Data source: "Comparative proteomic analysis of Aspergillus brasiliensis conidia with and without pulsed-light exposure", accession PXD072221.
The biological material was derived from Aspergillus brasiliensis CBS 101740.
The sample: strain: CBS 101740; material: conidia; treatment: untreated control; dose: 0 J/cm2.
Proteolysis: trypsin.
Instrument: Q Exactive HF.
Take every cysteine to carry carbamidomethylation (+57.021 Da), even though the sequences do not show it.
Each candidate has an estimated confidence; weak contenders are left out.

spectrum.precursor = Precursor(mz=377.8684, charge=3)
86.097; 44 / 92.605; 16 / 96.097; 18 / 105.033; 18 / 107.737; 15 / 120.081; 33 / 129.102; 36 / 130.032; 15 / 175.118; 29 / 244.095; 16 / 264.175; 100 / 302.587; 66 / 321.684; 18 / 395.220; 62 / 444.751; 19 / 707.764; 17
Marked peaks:
ion	m/z
y(1)	175.118
y(4) 2+	264.175
y(5) 2+	321.684
y(6) 2+	395.220
y(7) 2+	444.751
b(2)	244.095
immonium F	120.081
Proposed peptide: NEVFDVPRR - very high
Mods: none | Molecular formula: C49H78N16O15 | Monoisotopic mass: 1130.5833 Da | Mass error: +0.1 ppm | Backbone bonds with an ion: 5 of 8 | Neutral mass: 1130.583 Da